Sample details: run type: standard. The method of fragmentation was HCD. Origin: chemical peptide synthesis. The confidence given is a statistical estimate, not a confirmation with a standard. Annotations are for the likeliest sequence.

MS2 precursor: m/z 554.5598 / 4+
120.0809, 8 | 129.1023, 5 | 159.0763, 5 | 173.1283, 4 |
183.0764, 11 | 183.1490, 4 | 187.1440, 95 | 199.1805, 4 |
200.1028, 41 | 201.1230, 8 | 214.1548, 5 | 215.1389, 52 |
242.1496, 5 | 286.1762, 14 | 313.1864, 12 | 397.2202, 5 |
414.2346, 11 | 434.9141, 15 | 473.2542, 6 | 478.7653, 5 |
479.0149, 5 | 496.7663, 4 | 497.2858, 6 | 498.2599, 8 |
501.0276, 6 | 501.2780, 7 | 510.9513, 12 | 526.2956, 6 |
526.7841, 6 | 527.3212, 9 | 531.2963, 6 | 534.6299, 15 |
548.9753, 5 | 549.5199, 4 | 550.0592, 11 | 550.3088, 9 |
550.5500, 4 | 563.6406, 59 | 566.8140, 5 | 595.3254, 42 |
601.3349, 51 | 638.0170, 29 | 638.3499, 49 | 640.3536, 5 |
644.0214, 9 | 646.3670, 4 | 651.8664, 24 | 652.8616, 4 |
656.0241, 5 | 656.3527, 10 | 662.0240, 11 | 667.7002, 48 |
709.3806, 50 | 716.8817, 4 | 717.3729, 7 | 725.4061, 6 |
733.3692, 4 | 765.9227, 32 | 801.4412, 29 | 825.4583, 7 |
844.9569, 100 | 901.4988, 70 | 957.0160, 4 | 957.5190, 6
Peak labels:
- y8, 825.4583
- y10++, 531.2963
- y11++, 566.8140
- y12++, 595.3254
- y12+++, 397.2202
- y13++, 651.8664
- y13+++, 434.9141
- y14++, 709.3806
- y14+++, 473.2542
- y15++, 765.9227
- y15+++, 510.9513
- y16++, 801.4412
- y16+++, 534.6299
- y17++, 844.9569
- y17+++, 563.6406
- y18++, 901.4988
- y18+++, 601.3349
- y19+++, 644.0214
- y20+++, 667.7002
- y20++++, 501.0276
- b2, 215.1389
- b3, 286.1762
- b4, 414.2346
- b5, 527.3212
- y1-H2O, 129.1023
- y19-NH3++, 957.0160
- a2, 187.1440
- precursor-H2O++++, 550.0592
- precursor-NH3++++, 550.3088
- int(SA), 159.0763
- int(IS-CO), 173.1283
- int(AQ), 200.1028
- int(IS), 201.1230
- int(QI-CO), 214.1548
- int(QI), 242.1496
- int(LAQ), 313.1864
- y20++++ isotope, 501.2780
- y19-NH3++ isotope, 957.5190
Possible sequences:
#1 TLAQISALDIGAHVGPPRAAEK 0.99
PTMs: none; Chemical formula: C97H163N29O30; Calculated monoisotopic mass: 2214.2121 Da; Order taken from the database: T1-L2, H13-V14, G15-K22